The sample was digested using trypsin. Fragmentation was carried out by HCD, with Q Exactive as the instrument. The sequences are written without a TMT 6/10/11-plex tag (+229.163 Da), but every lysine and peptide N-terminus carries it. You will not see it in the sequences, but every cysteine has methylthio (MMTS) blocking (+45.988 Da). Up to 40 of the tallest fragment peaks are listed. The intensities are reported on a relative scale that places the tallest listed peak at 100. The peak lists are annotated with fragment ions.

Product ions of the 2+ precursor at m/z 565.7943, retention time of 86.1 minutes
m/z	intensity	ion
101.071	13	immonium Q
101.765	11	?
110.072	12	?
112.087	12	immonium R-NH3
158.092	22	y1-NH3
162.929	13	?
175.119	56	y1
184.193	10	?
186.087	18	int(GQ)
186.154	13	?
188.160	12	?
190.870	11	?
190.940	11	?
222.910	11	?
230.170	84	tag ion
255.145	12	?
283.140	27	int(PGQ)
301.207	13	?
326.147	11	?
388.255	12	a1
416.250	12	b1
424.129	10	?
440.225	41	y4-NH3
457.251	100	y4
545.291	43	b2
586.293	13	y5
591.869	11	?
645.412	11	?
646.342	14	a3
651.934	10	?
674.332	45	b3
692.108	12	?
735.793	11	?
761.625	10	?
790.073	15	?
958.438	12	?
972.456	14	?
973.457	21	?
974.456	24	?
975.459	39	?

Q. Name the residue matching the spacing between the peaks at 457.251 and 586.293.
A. The spacing comes out at 129.042. That corresponds to glutamate (E), residue mass 129.043.

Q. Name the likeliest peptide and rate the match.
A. WEEPGQR
Probability: 85%